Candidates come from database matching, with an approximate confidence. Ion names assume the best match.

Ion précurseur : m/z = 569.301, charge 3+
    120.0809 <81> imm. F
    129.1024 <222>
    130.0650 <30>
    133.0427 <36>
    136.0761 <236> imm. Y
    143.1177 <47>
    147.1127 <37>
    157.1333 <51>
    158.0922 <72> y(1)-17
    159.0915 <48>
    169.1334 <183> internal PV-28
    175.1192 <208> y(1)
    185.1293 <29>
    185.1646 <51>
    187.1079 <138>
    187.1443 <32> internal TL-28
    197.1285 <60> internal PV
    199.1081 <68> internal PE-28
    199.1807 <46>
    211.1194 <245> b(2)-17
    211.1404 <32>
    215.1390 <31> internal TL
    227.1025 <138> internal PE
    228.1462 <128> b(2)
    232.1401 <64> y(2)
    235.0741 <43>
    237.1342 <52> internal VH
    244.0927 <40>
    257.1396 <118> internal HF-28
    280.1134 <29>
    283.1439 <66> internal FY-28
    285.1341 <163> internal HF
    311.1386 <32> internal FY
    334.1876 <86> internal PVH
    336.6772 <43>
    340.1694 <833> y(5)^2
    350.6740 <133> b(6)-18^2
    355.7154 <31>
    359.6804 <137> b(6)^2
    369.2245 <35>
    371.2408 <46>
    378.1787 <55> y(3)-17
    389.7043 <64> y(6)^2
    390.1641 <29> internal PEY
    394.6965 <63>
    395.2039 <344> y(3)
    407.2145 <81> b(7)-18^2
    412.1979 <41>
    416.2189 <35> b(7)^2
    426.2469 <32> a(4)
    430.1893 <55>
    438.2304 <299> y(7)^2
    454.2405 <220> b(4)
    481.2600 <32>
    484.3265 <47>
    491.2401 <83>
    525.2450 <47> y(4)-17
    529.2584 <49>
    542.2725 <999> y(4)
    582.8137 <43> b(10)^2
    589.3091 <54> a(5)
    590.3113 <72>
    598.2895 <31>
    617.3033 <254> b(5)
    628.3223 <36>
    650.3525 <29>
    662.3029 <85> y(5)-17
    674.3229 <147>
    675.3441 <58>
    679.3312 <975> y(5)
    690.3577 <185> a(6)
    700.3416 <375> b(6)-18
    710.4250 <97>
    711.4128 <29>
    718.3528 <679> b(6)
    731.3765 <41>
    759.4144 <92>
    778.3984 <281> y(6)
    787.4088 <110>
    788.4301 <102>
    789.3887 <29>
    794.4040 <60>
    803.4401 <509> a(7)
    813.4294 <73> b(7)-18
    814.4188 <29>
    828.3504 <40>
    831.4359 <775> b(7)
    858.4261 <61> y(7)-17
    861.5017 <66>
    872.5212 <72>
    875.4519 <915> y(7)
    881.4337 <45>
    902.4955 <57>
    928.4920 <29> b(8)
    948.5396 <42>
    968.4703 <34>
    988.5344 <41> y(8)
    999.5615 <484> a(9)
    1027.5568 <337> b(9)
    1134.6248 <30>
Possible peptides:
- ARPEYTLPVHFYGR [99%]
Intensity explained: 81%; Bond coverage: 11 of 13; Measured neutral mass: 1704.881 Da

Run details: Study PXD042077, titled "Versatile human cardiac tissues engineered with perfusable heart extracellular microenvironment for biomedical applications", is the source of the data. Species: Sus scrofa domesticus. The sample: material: decellularized heart extracellular matrix hydrogel. The proteins were cleaved with trypsin. Measured on Q Exactive HF (HCD).